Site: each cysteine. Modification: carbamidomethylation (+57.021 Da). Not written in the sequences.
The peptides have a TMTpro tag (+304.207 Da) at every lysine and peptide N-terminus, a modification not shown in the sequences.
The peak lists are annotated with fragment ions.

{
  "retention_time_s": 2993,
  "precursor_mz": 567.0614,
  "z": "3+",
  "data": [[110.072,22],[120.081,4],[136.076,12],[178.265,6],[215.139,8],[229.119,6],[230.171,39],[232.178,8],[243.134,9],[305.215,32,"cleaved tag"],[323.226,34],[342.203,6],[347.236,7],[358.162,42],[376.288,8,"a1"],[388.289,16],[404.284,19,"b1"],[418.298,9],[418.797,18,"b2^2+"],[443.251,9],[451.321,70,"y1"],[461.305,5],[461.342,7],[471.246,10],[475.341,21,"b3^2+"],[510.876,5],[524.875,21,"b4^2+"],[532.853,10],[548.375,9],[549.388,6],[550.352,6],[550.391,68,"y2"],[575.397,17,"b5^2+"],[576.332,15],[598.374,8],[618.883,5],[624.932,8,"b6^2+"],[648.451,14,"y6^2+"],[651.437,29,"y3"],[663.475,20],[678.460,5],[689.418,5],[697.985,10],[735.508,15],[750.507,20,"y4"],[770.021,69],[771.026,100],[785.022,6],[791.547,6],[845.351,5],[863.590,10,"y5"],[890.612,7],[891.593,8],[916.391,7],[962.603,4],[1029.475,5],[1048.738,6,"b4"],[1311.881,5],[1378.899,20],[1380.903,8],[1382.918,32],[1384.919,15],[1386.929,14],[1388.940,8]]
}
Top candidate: VKIVTVK, 0.99
Formula: C61[13C]21H146N12[15N]6O18
Theoretical neutral mass: 1698.1589 Da
Precursor error: +2.0 ppm
Explained intensity: 34%
Taxon: Mus musculus
Order not shown by the fragments: none

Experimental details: Sample source (organism): Mus musculus. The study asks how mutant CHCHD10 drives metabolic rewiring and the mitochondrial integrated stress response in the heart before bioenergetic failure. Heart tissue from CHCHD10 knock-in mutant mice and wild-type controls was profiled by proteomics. Experimental condition: material: heart. Cleavage enzyme: trypsin. Spectra were acquired by HCD fragmentation; the instrument was Orbitrap Fusion Lumos.